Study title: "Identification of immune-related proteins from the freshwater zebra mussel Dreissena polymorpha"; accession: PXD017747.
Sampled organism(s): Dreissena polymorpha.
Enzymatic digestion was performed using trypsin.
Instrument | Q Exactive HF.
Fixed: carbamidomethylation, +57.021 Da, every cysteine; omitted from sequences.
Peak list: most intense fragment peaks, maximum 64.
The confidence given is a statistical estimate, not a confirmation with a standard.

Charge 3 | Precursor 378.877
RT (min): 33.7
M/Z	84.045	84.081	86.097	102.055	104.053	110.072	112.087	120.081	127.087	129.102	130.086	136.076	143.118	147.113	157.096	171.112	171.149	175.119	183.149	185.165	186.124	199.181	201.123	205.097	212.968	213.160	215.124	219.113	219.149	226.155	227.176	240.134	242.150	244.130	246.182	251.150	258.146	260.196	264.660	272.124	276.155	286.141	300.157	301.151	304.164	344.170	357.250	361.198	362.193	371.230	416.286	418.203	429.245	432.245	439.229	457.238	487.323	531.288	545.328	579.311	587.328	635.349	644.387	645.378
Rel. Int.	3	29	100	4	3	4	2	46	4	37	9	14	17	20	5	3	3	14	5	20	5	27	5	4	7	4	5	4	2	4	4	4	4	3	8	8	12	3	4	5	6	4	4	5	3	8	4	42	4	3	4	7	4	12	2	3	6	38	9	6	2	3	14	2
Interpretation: GKDGVVFGVEK (very strong)
Modifications: none | Formula: C51H83N13O16 | Monoisotopic mass: 1133.6081 Da | Matched intensity: 31% | Protein match: Proteasome subunit alpha type (DPMN_084568, A0A9D3YB09) | Taxon: Dreissena polymorpha | Measured neutral mass: 1133.609 Da
Annotation: immonium F 120.081; y1-H2O 129.102; immonium K-NH3 84.081; y1 147.113; y4 432.245; y2-H2O 258.146; y1-NH3 130.086; y2 276.155; y5 579.311; b2 186.124; b3 301.151; immonium E 102.055; a5 429.245; b5 457.238; immonium E-H2O 84.045; b5-H2O 439.229